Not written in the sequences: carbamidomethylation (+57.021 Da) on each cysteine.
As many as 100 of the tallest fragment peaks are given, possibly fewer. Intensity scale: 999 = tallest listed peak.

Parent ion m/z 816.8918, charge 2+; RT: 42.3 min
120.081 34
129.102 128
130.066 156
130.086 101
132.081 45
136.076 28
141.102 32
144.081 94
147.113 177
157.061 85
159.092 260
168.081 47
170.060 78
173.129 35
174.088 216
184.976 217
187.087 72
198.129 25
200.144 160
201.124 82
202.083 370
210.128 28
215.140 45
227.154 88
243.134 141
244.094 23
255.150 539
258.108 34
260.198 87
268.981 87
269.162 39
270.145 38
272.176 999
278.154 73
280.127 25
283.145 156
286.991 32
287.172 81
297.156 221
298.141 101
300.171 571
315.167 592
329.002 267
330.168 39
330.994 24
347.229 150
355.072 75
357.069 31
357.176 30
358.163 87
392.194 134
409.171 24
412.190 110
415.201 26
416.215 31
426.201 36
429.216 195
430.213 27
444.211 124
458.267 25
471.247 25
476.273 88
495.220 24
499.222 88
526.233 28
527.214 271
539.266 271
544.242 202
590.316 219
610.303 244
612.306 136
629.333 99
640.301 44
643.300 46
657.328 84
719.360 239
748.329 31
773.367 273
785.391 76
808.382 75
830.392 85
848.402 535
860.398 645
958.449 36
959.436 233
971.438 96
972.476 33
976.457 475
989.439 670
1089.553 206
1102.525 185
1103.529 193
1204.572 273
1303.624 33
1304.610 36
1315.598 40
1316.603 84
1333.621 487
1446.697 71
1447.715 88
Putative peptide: WLQ[+0.9840]DLQEENESLK (confidence 0.99)
Mods: deamidation on Q3
Elemental formula: C71H109N17O27
Intensity explained: 49%
Bond coverage: 12 of 12
From protein: Kinectin (KTN1, Q86UP2)
Residues: 896-908
Taxon: Homo sapiens
Residues the ladder does not order: none
Peak assignments: 147.113 (y1) | 260.198 (y2) | 347.229 (y3) | 476.273 (y4) | 590.316 (y5) | 719.360 (y6) | 848.402 (y7) | 976.457 (y8) | 1089.553 (y9) | 1204.572 (y10) | 1333.621 (y11) | 1446.697 (y12) | 300.171 (b2) | 429.216 (b3) | 544.242 (b4) | 657.328 (b5) | 785.391 (b6) | 129.102 (y1-H2O) | 130.086 (y1-NH3) | 458.267 (y4-H2O) | 830.392 (y7-H2O) | 958.449 (y8-H2O) | 959.436 (y8-NH3) | 1315.598 (y11-H2O) | 412.190 (b3-NH3) | 526.233 (b4-H2O) | 527.214 (b4-NH3) | 640.301 (b5-NH3) | 272.176 (a2) | 629.333 (a5) | 808.382 (precursor-NH3++) | 173.129 (internal-SL-CO) | 201.124 (internal-SL) | 215.140 (internal-LQ[+0.9840]-CO) | 243.134 (internal-LQ[+0.9840]) | 244.094 (internal-EN) | 258.108 (internal-QE) | 330.168 (internal-ESL) | 357.176 (internal-DLQ) | 358.163 (internal-LQ[+0.9840]D) | 444.211 (internal-NESL) | 471.247 (internal-LQ[+0.9840]DL) | 159.092 (immonium W)

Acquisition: The sample was taken from Homo sapiens. Peptides were produced with trypsin as the protease. Fragmentation technique: HCD.